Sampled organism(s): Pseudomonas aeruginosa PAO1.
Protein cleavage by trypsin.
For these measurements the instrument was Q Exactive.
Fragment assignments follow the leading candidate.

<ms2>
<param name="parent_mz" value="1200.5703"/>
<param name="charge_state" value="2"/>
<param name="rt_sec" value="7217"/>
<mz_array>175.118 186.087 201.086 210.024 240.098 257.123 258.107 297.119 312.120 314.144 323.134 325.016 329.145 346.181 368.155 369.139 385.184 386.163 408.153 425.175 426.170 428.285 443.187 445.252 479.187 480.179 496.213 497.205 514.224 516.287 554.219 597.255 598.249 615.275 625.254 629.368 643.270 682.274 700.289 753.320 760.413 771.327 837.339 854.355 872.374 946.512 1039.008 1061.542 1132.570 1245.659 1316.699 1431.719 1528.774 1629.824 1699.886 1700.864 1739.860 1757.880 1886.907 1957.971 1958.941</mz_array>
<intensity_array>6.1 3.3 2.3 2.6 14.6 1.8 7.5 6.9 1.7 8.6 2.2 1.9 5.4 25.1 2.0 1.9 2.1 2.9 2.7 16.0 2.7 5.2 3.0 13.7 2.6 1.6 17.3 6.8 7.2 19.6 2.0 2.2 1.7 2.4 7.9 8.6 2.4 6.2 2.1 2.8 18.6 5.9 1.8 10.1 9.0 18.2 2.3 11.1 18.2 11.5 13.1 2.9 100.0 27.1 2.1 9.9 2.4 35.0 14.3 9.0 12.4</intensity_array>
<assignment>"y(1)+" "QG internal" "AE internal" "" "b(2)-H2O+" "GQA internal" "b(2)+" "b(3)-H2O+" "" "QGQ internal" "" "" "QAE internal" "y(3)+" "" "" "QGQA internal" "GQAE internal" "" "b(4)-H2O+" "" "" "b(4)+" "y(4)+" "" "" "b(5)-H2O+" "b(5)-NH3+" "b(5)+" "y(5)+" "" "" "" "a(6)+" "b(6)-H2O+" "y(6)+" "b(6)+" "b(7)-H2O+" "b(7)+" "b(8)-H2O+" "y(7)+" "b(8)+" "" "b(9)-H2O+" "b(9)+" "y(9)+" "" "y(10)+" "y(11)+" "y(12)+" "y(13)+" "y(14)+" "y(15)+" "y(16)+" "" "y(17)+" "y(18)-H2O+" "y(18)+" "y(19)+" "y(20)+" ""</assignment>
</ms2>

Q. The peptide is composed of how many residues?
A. Number of residues: 24.

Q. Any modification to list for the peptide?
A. None to report.

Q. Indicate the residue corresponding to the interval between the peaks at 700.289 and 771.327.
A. The residue matching the gap of 71.038 is alanine (A), residue mass 71.037.

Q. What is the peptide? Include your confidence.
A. EQGQAEGATPDALADSVMLAVGNR
Confidence: highly likely, 90%
Next best: none

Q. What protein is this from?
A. DUF2066 domain-containing protein (PA0946, Q9I512), residues 219 to 242.

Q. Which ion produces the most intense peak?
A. m/z 1528.774 = y(15)+; the last 15 residues (PDALADSVMLAVGNR), charge 1+.